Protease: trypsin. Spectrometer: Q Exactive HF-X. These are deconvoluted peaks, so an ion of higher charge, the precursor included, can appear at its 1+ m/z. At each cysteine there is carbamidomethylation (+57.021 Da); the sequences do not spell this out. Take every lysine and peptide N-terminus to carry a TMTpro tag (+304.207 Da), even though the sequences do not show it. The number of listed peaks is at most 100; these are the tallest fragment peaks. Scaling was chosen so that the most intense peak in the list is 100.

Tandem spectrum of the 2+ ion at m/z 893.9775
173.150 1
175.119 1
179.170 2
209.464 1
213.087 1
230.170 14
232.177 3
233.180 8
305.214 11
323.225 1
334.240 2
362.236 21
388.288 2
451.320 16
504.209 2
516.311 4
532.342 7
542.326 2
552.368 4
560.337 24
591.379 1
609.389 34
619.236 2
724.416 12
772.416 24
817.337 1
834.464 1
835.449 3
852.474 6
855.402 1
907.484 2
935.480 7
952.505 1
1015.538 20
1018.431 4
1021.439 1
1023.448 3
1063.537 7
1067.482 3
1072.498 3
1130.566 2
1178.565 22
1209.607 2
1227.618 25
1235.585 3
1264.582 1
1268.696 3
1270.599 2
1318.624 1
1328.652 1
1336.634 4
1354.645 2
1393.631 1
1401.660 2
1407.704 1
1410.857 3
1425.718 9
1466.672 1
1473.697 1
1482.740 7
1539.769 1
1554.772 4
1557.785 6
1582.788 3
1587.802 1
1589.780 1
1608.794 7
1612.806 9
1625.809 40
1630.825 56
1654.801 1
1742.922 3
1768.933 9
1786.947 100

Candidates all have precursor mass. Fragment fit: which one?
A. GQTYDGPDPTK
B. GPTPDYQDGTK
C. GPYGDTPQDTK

B fits best. Looking at matched b and y ions, we get 6 for A, 17 for B and 7 for C.

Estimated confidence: 99%
Fragment ions: 213.087: PD internal; 305.214: whole tag; 334.240: a1; 362.236: b1; 451.320: y1; 504.209: PDYQ internal; 532.342: a3; 542.326: b3-H2O; 552.368: y2; 560.337: b3; 591.379: y3-H2O; 609.389: y3; 619.236: PDYQD internal; 724.416: y4; 772.416: b5; 834.464: y5-H2O; 835.449: y5-NH3; 852.474: y5; 907.484: a6; 935.480: b6; 1015.538: y6; 1063.537: b7; 1130.566: y7; 1178.565: b8; 1209.607: y8-H2O; 1227.618: y8; 1235.585: b9; 1318.624: b10-H2O; 1336.634: b10; 1407.704: y10-H2O; 1425.718: y10; 1786.947: prec